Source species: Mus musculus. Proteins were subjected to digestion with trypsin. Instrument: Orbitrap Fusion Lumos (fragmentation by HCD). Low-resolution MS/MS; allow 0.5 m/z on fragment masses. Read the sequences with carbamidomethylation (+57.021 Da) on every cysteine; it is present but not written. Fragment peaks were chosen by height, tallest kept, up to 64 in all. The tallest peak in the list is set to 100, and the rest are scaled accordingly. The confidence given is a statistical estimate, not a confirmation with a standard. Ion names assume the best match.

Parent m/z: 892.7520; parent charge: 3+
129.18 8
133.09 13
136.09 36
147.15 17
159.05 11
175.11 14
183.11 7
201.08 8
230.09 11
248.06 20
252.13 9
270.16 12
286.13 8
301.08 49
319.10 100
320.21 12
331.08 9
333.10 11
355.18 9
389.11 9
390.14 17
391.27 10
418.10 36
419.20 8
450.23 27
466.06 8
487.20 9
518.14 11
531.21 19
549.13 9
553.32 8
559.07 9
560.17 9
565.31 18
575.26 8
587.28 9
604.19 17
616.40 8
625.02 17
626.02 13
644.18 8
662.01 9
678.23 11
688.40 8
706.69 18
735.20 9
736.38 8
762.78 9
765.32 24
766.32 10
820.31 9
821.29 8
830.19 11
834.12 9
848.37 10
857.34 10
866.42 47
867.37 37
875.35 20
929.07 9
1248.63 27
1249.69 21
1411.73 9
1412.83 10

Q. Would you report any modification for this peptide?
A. No, there is none to report.

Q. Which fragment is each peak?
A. 133.09 [a(1)], 136.09 [immonium Y], 159.05 [immonium W], 175.11 [y(1)], 230.09 [b(2)-H2O], 248.06 [b(2)], 286.13 [y(2)-NH3], 301.08 [b(3)-H2O], 319.10 [b(3)], 390.14 [a(4)], 418.10 [b(4)], 419.20 [b(4) isotope], 450.23 [y(3)], 565.31 [y(4)], 604.19 [b(5)], 625.02 [y(11)++], 678.23 [y(5)], 762.78 [y(13)++], 765.32 [y(6)], 766.32 [y(6) isotope], 820.31 [b(7)], 848.37 [y(7)-H2O], 866.42 [y(7)], 929.07 [y(16)++], 1248.63 [y(11)], 1249.69 [y(11) isotope], 1411.73 [y(12)], 1412.83 [y(12) isotope]

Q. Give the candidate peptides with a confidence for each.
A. CSAVWSEDGCIYPATITSIDFKR [almost certain, 99%]